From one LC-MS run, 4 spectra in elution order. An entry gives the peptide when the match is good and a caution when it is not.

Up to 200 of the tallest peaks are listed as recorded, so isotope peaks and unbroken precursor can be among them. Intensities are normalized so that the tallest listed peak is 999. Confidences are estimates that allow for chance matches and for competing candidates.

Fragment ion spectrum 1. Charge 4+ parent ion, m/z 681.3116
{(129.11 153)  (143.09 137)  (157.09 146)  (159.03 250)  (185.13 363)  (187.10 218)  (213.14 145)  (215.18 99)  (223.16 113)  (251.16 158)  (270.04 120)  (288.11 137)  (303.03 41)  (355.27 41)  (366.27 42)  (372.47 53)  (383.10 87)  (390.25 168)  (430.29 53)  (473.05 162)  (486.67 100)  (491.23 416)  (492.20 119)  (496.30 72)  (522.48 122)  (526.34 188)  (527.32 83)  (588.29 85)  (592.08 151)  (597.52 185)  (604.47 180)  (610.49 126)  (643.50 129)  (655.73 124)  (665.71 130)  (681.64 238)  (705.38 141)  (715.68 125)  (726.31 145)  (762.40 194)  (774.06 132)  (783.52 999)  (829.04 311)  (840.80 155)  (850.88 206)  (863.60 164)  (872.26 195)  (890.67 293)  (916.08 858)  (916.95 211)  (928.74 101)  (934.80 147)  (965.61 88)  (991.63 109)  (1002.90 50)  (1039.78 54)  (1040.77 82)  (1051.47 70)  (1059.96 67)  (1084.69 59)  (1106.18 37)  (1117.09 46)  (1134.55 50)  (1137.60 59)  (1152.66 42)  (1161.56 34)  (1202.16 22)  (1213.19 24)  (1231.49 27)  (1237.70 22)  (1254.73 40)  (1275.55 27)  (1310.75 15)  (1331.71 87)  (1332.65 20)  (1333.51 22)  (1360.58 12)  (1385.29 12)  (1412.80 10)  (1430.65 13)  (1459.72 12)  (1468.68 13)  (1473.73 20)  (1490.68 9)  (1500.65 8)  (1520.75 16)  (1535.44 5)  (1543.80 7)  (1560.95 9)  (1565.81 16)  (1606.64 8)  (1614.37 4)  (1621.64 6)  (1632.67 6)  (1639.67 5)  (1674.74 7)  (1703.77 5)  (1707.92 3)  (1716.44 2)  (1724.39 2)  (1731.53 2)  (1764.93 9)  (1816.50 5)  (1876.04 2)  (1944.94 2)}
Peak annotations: no assignments
Peptide candidates: not identified

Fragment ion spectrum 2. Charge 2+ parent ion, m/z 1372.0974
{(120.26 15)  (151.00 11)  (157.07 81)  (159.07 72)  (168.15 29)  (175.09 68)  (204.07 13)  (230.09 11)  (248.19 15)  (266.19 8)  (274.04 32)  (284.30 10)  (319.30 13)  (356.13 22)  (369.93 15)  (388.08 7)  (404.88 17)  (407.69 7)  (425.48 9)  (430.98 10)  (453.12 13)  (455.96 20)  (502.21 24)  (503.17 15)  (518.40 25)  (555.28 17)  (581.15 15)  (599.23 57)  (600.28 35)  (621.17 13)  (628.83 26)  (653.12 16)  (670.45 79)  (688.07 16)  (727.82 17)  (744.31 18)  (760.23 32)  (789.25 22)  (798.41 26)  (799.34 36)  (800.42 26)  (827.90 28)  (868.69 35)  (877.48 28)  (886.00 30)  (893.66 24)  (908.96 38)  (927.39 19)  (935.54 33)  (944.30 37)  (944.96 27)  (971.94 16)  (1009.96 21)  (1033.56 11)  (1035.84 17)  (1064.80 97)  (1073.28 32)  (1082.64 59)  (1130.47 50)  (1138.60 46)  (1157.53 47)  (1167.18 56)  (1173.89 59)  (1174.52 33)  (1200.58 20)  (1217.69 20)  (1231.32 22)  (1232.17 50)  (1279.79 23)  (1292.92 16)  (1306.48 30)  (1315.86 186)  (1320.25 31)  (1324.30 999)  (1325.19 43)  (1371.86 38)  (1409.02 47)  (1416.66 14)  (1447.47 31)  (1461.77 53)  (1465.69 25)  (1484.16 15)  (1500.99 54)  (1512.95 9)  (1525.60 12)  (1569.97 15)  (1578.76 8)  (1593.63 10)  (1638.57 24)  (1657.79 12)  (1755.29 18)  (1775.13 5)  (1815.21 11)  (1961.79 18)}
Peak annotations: no assignments
Peptide candidates: no reliable match

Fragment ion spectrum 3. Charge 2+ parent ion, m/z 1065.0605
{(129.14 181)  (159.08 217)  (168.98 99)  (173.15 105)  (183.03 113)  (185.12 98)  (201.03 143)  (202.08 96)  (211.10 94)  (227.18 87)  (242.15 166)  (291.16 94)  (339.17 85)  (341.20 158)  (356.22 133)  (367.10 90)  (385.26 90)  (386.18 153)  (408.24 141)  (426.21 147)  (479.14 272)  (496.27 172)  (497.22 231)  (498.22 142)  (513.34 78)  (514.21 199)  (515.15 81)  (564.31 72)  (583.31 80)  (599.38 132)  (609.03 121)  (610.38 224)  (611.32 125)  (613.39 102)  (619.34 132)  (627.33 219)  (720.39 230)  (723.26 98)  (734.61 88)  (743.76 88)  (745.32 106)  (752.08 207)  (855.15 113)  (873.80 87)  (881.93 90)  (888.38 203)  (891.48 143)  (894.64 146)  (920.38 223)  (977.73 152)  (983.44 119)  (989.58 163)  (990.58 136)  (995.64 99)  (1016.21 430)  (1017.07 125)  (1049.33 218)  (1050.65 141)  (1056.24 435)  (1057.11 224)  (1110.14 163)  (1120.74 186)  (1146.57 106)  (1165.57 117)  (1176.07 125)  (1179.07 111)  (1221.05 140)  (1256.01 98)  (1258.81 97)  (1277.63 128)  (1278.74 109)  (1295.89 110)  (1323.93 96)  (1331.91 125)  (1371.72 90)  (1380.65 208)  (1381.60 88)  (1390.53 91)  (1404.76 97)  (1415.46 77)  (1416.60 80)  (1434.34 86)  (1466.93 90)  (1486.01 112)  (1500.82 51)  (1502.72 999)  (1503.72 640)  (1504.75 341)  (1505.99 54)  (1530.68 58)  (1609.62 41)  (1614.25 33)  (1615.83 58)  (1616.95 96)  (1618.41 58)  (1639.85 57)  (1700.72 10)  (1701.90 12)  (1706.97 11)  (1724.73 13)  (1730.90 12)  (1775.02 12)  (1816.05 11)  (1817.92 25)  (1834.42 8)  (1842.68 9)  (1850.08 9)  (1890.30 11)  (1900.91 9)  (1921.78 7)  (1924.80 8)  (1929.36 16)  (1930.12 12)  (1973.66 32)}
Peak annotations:
y3+ +GSK: 291.16
y7+: 619.34
y8+ +T: 720.39
y10+ +SL: 920.38
y13+ +DIE: 1277.63
y15+ +PQ: 1502.72
y15++: 752.08
y16+ +L: 1615.83
b2+ +QL: 242.15
b3+ +N: 356.22
b5+ +SA: 514.21
b6+ +L: 627.33
y1-H2O+: 129.14
b3-NH3+: 339.17
b4-NH3+: 426.21
b5-H2O+: 496.27
b5-NH3+: 497.22
b6-NH3+: 610.38
a6+: 599.38
prec-H2O++: 1056.24
b5+ isotope: 515.15
y13+ isotope: 1278.74
y15+ isotope: 1503.72
Peptide candidates:
#1 QLNSALPQDIESLTGGLTGSK (95%)
Calculated monoisotopic mass: 2128.1012 Da
From protein: Liprin-alpha-2 (Ppfia2, Q8BSS9)
Organism: Mus musculus

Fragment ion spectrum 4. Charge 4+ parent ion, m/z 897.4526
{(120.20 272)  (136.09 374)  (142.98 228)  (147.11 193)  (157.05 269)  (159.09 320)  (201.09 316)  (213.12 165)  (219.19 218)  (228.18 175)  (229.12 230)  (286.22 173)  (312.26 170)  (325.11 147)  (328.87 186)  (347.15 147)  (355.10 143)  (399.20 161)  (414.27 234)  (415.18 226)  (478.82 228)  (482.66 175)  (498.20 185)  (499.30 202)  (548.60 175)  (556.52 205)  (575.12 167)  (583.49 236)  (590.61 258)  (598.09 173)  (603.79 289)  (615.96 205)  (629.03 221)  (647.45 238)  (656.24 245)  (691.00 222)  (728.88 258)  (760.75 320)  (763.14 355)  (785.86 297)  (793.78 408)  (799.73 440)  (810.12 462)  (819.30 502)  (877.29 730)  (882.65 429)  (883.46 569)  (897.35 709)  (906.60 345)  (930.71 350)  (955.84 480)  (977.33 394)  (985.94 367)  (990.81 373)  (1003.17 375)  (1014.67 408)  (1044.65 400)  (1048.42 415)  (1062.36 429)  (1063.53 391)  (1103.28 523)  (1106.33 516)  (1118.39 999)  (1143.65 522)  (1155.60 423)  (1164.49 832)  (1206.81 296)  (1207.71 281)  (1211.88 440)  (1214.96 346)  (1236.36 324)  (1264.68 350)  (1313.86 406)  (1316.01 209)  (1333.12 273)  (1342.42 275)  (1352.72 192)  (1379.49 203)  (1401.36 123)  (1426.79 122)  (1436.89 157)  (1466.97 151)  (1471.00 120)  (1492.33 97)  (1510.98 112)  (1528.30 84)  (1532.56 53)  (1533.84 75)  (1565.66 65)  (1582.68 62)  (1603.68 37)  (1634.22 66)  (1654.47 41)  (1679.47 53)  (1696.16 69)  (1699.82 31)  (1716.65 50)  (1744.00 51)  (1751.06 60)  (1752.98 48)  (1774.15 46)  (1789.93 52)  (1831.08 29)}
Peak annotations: no assignments
Peptide candidates: unknown

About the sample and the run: The sample originates from Mus musculus. Sample details: strain: Swiss; material: brain synaptic membrane fraction; time: postnatal day 15. Digestion was done with trypsin. The peptide ions were fragmented by HCD; the mass spectrometer was Orbitrap Fusion. Fragment tolerance: 0.5 m/z.